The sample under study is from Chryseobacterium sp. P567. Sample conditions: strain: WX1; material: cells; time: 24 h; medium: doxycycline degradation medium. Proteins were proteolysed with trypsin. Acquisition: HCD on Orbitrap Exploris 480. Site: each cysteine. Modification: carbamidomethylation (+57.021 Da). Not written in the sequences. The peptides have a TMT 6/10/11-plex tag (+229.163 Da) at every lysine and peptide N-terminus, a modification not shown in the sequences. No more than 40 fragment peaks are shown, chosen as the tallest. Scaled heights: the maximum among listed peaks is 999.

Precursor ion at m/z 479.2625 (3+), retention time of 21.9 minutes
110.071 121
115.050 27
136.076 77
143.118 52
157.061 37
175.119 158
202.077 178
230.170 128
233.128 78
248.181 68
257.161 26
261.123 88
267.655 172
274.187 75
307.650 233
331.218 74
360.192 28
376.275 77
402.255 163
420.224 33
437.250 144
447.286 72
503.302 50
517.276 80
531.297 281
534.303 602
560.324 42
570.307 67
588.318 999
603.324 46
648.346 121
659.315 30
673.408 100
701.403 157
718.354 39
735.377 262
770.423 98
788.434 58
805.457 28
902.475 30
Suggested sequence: TAEGISNPYVR (prob. 99%)
Mods: only the fixed ones; Elemental formula: C60[13C]4H103N16[15N]O20; Precursor error: -0.9 ppm; Intensity explained: 81%; Cleavages seen: 10 of 10; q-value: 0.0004; Residues whose order the peaks leave open: none
Peak annotations: 136.076 is imm. Y; 175.119 is y1; 230.170 is cleaved tag; 233.128 is int PY-28; 257.161 is y2-17; 261.123 is int PY; 267.655 is y4^2+; 274.187 is y2; 331.218 is b1; 360.192 is int PYV; 402.255 is b2; 420.224 is y3-17; 437.250 is y3; 503.302 is a3; 517.276 is y4-17; 531.297 is b3; 534.303 is y4; 560.324 is a4; 570.307 is b4-18; 588.318 is b4; 648.346 is y5; 673.408 is a5; 701.403 is b5; 718.354 is y6-17; 735.377 is y6; 770.423 is b6-18; 788.434 is b6; 902.475 is b7